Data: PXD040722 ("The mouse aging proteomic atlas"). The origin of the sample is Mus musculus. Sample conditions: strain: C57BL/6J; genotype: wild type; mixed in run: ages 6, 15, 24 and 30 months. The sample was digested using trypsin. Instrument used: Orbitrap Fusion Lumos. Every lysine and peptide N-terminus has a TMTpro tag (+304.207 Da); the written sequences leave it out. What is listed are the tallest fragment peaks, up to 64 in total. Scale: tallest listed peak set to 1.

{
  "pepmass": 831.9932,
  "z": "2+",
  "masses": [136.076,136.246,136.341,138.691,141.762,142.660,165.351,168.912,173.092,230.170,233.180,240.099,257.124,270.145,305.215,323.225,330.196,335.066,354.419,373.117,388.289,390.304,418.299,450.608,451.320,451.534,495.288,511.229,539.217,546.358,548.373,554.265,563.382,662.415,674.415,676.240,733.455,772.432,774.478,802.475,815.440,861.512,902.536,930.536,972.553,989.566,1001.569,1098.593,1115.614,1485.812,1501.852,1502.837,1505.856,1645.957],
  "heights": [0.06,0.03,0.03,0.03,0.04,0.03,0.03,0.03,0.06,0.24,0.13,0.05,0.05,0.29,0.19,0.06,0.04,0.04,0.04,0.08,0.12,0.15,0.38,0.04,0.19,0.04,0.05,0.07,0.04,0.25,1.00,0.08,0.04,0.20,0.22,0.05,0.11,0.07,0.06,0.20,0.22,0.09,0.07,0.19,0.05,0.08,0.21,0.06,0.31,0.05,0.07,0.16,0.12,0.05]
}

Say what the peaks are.
257.124: internal QQ, 305.215: whole tag, 390.304: a1, 418.299: b1, 451.320: y1, 495.288: y6++, 546.358: b2, 548.373: y2, 662.415: y3, 674.415: b3, 733.455: y4, 774.478: a4, 802.475: b4, 861.512: y5, 902.536: a5, 930.536: b5, 972.553: y6-NH3, 989.566: y6, 1001.569: b6, 1098.593: b7-NH3, 1115.614: b7

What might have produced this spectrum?
LQQQQANPK 99%

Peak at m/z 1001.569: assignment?
What appears at m/z 1001.569 is b6, namely the first 6 residues (LQQQQA), charge 1+.

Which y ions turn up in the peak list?
y1, y2, y3, y4, y5 and y6.

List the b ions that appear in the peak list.
b1, b2, b3, b4, b5, b6 and b7.